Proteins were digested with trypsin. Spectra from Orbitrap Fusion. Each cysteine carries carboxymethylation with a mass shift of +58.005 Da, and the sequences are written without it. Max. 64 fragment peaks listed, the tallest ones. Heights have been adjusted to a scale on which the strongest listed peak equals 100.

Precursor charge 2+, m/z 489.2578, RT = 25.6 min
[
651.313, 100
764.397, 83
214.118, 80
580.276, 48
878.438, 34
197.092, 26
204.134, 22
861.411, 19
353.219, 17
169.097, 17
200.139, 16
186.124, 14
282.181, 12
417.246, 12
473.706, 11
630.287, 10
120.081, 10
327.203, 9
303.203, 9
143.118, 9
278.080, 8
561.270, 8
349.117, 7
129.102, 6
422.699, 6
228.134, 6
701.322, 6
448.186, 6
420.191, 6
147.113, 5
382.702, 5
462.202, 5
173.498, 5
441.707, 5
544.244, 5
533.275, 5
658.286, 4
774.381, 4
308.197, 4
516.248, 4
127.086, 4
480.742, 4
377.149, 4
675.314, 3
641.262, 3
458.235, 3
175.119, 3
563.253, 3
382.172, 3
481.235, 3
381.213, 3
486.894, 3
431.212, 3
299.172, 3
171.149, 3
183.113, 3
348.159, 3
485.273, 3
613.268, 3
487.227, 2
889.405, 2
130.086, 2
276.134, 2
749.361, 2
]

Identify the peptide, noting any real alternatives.
VNLAM[Dioxidation]NVGK [probable]

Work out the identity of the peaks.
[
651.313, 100 y(6)
764.397, 83 y(7)
214.118, 80 b(2)
580.276, 48 y(5)
878.438, 34 y(8)
197.092, 26 b(2)-NH3
204.134, 22 y(2)
861.411, 19 y(8)-NH3
353.219, 17 none
169.097, 17 none
200.139, 16 int(NL-CO)
186.124, 14 a(2)
282.181, 12 none
417.246, 12 y(4)
473.706, 11 none
630.287, 10 none
120.081, 10 none
327.203, 9 b(3)
303.203, 9 y(3)
143.118, 9 none
278.080, 8 int(M[Dioxidation]N)
561.270, 8 b(5)
349.117, 7 int(AM[Dioxidation]N)
129.102, 6 y(1)-H2O
422.699, 6 none
228.134, 6 int(NL)
701.322, 6 none
448.186, 6 int(AM[Dioxidation]NV)
420.191, 6 none
147.113, 5 y(1)
382.702, 5 y(7)^2
462.202, 5 int(NLAM[Dioxidation])
173.498, 5 none
441.707, 5 none
544.244, 5 b(5)-NH3
533.275, 5 a(5)
658.286, 4 b(6)-NH3
774.381, 4 b(7)
308.197, 4 none
516.248, 4 none
127.086, 4 none
480.742, 4 p-NH3^2
377.149, 4 int(M[Dioxidation]NV)
675.314, 3 b(6)
641.262, 3 none
458.235, 3 none
175.119, 3 none
563.253, 3 y(5)-NH3
382.172, 3 none
481.235, 3 none
381.213, 3 b(4)-NH3
486.894, 3 none
431.212, 3 y(8)-NH3^2
299.172, 3 int(NLA)
171.149, 3 none
183.113, 3 none
348.159, 3 int(LAM[Dioxidation])
485.273, 3 none
613.268, 3 none
487.227, 2 none
889.405, 2 none
130.086, 2 y(1)-NH3
276.134, 2 none
749.361, 2 none
]

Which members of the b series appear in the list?
b2, b3, b5, b6 and b7.

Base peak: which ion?
m/z 651.313 is due to y(6), that is, the last 6 residues (AMNVGK), charge 1+.

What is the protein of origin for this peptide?
Multifunctional fusion protein (PKM, A0A8D0Y5R0), residues 1096 to 1104 (shared; other genes: 1).